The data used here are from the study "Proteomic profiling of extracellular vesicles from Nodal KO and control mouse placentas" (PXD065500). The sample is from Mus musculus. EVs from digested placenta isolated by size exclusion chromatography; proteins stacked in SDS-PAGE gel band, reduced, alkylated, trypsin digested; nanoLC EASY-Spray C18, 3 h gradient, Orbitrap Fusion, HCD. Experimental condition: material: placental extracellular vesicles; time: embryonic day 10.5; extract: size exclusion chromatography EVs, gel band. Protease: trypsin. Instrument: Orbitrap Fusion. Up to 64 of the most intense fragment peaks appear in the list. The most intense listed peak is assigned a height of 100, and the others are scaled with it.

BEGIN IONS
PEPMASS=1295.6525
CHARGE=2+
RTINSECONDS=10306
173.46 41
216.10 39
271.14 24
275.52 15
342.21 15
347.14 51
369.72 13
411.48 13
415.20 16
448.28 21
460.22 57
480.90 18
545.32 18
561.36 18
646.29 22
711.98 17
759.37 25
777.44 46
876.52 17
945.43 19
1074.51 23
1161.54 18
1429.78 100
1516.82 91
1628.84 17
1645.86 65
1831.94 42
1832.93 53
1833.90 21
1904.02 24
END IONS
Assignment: SGAMILDAWESPLDDLVSELSTIK, probable
Intensity explained: 68% | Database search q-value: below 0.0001 | Residues whose order the peaks leave open: S1-A3, L6-A8, P12-L16, S18-E19, S21-K24
Peak annotations: 216.10 [b3] | 342.21 [int ILD] | 347.14 [b4] | 448.28 [y4] | 460.22 [b5] | 561.36 [y5] | 759.37 [b8] | 777.44 [y7] | 876.52 [y8] | 1429.78 [y13] | 1516.82 [y14] | 1628.84 [y15-NH3] | 1645.86 [y15] | 1831.94 [y16] | 1832.93 [y16 iso1]